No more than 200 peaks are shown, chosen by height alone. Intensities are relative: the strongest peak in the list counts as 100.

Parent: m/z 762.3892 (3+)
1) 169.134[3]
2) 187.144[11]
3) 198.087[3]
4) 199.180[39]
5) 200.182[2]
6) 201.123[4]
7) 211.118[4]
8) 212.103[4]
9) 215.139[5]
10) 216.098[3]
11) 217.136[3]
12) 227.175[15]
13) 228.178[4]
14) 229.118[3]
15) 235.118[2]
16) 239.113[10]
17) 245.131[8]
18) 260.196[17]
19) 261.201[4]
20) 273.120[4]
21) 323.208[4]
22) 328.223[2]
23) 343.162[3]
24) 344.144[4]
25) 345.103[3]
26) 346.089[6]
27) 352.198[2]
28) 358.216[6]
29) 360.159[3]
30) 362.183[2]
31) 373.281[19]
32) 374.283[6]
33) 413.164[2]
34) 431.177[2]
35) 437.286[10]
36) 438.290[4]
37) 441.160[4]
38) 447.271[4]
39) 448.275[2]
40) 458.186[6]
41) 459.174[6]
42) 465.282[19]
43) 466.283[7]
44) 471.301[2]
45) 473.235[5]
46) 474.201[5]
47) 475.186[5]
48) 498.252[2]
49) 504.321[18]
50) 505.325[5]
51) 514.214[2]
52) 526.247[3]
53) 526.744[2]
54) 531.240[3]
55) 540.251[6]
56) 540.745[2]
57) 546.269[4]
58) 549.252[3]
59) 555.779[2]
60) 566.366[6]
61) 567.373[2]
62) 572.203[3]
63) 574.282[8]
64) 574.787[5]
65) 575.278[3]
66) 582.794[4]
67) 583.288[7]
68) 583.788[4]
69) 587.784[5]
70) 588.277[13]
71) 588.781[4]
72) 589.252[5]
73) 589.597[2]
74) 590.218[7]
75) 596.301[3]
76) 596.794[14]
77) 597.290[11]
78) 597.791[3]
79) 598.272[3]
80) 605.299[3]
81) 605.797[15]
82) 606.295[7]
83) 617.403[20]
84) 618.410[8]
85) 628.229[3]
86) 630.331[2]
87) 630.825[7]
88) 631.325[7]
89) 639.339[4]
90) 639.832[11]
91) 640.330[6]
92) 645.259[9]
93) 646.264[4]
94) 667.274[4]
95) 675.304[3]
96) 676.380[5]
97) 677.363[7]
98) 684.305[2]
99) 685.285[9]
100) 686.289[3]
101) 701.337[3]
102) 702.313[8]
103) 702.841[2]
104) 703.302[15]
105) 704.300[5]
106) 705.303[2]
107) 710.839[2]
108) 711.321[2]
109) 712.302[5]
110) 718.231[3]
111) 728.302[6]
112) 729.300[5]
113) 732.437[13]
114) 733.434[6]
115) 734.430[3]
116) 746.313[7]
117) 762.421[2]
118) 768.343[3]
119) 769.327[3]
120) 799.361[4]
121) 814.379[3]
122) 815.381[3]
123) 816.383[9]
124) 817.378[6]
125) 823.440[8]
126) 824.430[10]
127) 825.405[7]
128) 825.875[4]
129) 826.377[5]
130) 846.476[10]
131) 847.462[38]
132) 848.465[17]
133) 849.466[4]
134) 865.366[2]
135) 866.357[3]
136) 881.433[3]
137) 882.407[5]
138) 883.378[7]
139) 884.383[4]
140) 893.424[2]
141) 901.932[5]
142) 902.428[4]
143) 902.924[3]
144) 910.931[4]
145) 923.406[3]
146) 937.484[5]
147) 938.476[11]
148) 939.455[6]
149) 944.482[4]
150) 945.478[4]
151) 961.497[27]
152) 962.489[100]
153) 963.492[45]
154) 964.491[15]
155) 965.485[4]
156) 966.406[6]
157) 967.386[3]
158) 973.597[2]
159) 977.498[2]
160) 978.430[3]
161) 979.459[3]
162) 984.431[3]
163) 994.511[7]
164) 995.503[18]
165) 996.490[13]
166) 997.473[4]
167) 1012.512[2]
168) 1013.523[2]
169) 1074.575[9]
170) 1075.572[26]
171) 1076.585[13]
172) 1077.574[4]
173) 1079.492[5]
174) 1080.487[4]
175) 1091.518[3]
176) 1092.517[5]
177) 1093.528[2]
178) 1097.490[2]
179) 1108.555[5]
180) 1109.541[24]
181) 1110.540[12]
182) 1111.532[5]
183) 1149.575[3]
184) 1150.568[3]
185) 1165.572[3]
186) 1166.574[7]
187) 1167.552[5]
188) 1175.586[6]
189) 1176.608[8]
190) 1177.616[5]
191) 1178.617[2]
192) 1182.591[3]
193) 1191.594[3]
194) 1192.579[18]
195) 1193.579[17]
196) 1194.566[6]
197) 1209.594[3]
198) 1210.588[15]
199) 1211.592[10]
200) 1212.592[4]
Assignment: IITHPNFN(deam)GNTLDN(deam)DIMLIK
Match confidence: 75%
Other contenders: IITHPN(deam)FNGNTLDN(deam)DIMLIK (20%)
Precursor neutral mass: 2284.146 Da
Fragment matches (best match): y3++ 187.144 | NT-H2O internal 198.087 | a2 199.180 | a2 13C 200.182 | LD-CO internal 201.123 | TH-CO internal 211.118 | PN internal 212.103 | IT internal 215.139 | NT internal 216.098 | IM-CO internal 217.136 | b2 227.175 | b2 13C 228.178 | LD internal 229.118 | HP internal 235.118 | TH internal 239.113 | IM internal 245.131 | y2 260.196 | y2 13C 261.201 | GNT internal 273.120 | b3 328.223 | LDN(deam) internal 344.144 | DN(deam)D internal 346.089 | ITH internal 352.198 | IML internal 358.216 | DIM internal 360.159 | y3 373.281 | y3 13C 374.283 | a4 437.286 | a4 13C 438.290 | b4-H2O 447.271 | b4-H2O 13C 448.275 | LDN(deam)D internal 459.174 | b4 465.282 | b4 13C 466.283 | IMLI internal 471.301 | y8-NH3++ 473.235 | PNFN(deam) internal 474.201 | N(deam)DIM internal 475.186 | b9++ 498.252 | y4 504.321 | y4 13C 505.325 | b10-H2O++ 546.269 | b11-H2O++ 596.794 | b11-H2O++ 13C 597.290 | b11-H2O++ 13C2 597.791 | b11++ 605.797 | b11++ 13C 606.295 | y5 617.403 | y5 13C 618.410 | PNFN(deam)GN internal 645.259 | PNFN(deam)GN internal 13C 646.264 | b6 676.380 | b13-H2O++ 710.839 | y6 732.437 | y6 13C 733.434 | y6 13C2 734.430 | b7 823.440 | b15-H2O++ 825.875 | b15-NH3++ 826.377 | y7 847.462 | y7 13C 848.465 | y7 13C2 849.466 | b16-H2O++ 882.407 | y16-H2O++ 901.932 | y16-H2O++ 13C 902.428 | y16-H2O++ 13C2 902.924 | y16++ 910.931 | b8 938.476 | y8-H2O 944.482 | y8-H2O 13C 945.478 | y8 962.489 | y8 13C 963.492 | y8 13C2 964.491 | y8 13C3 965.485 | b9-H2O 977.498 | y17++ 979.459 | b9 995.503 | b9 13C 996.490 | y9 1075.572 | y9 13C 1076.585 | y9 13C2 1077.574 | b10-H2O 1091.518 | b10-NH3 1092.517 | b10-NH3 13C 1093.528 | b10 1109.541 | b10 13C 1110.540 | b10 13C2 1111.532 | y10 1176.608 | y10 13C 1177.616 | y10 13C2 1178.617 | a11 1182.591 | b11-H2O 1192.579 | b11-H2O 13C 1193.579 | b11-H2O 13C2 1194.566 | b11 1210.588 | b11 13C 1211.592 | b11 13C2 1212.592

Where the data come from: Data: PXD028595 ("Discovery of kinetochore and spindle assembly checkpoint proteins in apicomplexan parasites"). In terms of species, the sample is from Plasmodium berghei anka. Conditions of this sample: strain: ANKA; extract: immunoprecipitation (on-bead digest). Data acquired on Q Exactive HF.